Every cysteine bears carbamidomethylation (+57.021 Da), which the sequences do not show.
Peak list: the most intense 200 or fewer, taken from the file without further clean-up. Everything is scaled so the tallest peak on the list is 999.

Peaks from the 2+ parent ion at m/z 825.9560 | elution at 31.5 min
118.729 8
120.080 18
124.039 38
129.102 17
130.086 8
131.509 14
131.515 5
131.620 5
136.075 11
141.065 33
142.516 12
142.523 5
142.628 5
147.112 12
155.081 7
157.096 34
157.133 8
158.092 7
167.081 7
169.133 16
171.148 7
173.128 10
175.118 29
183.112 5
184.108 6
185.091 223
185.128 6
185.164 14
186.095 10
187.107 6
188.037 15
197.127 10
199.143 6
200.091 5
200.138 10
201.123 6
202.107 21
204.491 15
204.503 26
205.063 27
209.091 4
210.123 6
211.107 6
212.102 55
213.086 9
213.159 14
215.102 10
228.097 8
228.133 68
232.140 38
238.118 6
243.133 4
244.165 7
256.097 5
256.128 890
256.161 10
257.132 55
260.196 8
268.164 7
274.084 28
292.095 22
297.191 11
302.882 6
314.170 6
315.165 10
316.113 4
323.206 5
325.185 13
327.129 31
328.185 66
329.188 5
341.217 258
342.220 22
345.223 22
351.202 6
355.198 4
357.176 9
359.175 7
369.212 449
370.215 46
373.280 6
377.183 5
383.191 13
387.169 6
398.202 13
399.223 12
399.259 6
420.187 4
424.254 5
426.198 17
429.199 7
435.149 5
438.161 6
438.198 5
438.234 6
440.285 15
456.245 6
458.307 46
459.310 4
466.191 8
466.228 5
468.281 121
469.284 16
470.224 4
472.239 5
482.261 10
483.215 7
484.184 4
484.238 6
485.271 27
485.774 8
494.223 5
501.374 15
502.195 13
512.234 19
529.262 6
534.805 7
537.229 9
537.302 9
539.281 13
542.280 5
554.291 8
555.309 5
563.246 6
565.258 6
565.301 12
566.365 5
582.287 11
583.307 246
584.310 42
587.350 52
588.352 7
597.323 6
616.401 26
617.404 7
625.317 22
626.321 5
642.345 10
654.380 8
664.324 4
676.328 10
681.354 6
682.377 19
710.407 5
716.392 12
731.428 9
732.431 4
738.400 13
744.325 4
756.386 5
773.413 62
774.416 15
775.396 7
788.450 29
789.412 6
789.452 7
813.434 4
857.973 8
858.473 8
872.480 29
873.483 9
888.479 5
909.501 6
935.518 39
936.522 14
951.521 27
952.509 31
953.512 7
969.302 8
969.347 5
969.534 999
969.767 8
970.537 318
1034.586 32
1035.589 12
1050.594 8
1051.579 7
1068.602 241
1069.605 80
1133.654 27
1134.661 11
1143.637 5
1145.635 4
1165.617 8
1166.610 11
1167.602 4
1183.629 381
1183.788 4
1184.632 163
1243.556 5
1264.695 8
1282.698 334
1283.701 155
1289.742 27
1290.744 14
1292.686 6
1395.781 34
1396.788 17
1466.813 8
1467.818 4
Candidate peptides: {"[Delta:H(2)C(2)]-TGAIVDVPVGEELLGR": 0.90}
Modified residues: an acetaldehyde adduct on the N-terminus | Bond coverage: 14 of 15 | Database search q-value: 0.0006 | Protein's organism: Mus musculus | Neutral mass: 1649.897 Da
Peaks accounted for:
m/z 157.096: a2+
m/z 157.133: AI-CO internal
m/z 158.092: y1-NH3+
m/z 167.081: b2-H2O+
m/z 169.133: VP-CO internal
m/z 175.118: y1+
m/z 185.091: b2+
m/z 185.128: AI internal
m/z 185.164: IV-CO internal
m/z 186.095: b2+ M+1
m/z 187.107: VD-CO internal
m/z 197.127: VP internal
m/z 213.159: IV internal
m/z 215.102: VD internal
m/z 228.133: a3+
m/z 232.140: y2+
m/z 238.118: b3-H2O+
m/z 243.133: EL internal
m/z 256.128: b3+
m/z 257.132: b3+ M+1
m/z 314.170: VDV internal
m/z 316.113: GEE internal
m/z 328.185: IVD internal
m/z 329.188: IVD internal M+1
m/z 341.217: a4+
m/z 342.220: a4+ M+1
m/z 345.223: y3+
m/z 351.202: b4-H2O+
m/z 369.212: b4+
m/z 370.215: b4+ M+1
m/z 383.191: PVGE internal
m/z 399.223: AIVD internal
m/z 429.199: GEEL internal
m/z 440.285: a5+
m/z 458.307: y4+
m/z 459.310: y4+ M+1
m/z 468.281: b5+
m/z 469.284: b5+ M+1
m/z 485.271: y9++
m/z 485.774: y9++ M+1
m/z 512.234: PVGEE internal
m/z 534.805: y10++
m/z 555.309: a6+
m/z 565.301: b6-H2O+
m/z 583.307: b6+
m/z 584.310: b6+ M+1
m/z 587.350: y5+
m/z 588.352: y5+ M+1
m/z 625.317: PVGEEL internal
m/z 626.321: PVGEEL internal M+1
m/z 654.380: a7+
m/z 682.377: b7+
m/z 716.392: y6+
m/z 756.386: y7-NH3+
m/z 773.413: y7+
m/z 774.416: y7+ M+1
m/z 872.480: y8+
m/z 873.483: y8+ M+1
m/z 935.518: b10+
m/z 936.522: b10+ M+1
m/z 951.521: y9-H2O+
m/z 952.509: y9-NH3+
m/z 953.512: y9-NH3+ M+1
m/z 969.534: y9+
m/z 970.537: y9+ M+1
m/z 1050.594: y10-H2O+
m/z 1051.579: y10-NH3+
m/z 1068.602: y10+
m/z 1069.605: y10+ M+1
m/z 1165.617: y11-H2O+
m/z 1166.610: y11-NH3+
m/z 1183.629: y11+
m/z 1184.632: y11+ M+1
m/z 1264.695: y12-H2O+
m/z 1282.698: y12+
m/z 1283.701: y12+ M+1
m/z 1395.781: y13+
m/z 1396.788: y13+ M+1
m/z 1466.813: y14+
m/z 1467.818: y14+ M+1

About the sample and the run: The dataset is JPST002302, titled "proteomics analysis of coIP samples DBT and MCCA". The sample originates from Mus musculus. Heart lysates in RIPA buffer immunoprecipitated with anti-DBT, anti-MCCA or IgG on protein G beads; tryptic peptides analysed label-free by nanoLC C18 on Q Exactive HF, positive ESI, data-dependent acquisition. Recorded for this sample: genotype: wild type; treatment: anti-MCCA antibody pull-down. The protease used was trypsin. Fragmentation was done with HCD.